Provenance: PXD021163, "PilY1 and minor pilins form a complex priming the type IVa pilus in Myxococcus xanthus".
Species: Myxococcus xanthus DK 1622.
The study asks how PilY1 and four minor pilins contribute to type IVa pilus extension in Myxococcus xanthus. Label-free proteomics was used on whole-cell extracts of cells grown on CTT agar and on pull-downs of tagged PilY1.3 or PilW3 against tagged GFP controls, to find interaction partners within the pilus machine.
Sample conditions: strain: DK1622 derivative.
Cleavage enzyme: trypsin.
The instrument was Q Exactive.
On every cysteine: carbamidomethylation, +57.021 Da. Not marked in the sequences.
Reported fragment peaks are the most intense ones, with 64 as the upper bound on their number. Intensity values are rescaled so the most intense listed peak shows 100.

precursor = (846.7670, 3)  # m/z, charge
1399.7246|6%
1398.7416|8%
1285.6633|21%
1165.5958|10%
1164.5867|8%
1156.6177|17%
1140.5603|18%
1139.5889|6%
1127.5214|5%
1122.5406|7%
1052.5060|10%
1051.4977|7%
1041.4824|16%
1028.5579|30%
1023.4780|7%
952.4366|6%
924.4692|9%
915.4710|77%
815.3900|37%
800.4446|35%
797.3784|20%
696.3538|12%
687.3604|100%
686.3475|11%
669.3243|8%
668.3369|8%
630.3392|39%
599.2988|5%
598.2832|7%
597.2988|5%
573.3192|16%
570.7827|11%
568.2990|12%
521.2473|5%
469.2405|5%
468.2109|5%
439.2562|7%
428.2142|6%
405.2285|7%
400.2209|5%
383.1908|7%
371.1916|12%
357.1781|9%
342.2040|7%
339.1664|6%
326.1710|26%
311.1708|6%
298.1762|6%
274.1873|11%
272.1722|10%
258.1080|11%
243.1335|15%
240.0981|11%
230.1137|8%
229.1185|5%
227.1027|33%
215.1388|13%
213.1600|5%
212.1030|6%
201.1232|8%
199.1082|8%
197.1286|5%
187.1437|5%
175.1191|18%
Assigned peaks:
y1	175.12
y2	274.19
y3	405.23
y5	573.32
y6	630.34
y7	687.36
y8	800.44
y9	915.47
y10	1028.56
y11	1156.62
y12	1285.66
y13	1398.74
b2	230.11
b4	400.22
b8	686.35
b9	815.39
b11	1041.48
b12	1140.56
y11-NH3	1139.59
b2-H2O	212.10
b3-H2O	311.17
b4-NH3	383.19
b5-H2O	469.24
b7-H2O	597.30
b7-NH3	598.28
b8-H2O	668.34
b8-NH3	669.32
b9-H2O	797.38
b11-H2O	1023.48
b12-H2O	1122.54
int(EP-CO)	199.11
int(TV)	201.12
int(VI)	213.16
int(IE-CO)	215.14
int(EP)	227.10
int(EV)	229.12
int(EQ-H2O)	240.10
int(IE)	243.13
int(EQ)	258.11
int(PEV)	326.17
int(EVI)	342.20
int(QID)	357.18
int(IEQ)	371.19
int(PEVI)	439.26
int(PEVIE)	568.30
int(PEVIEQ)	696.35
Peptide matches:
- QTVASGAAEPEVIEQIDIGGPAMVR (confidence 0.99)
Mass error: -0.2 ppm
Intensity explained: 86%
Bond coverage: 17 of 24
Protein's organism: Myxococcus xanthus
Measured neutral mass: 2537.279 Da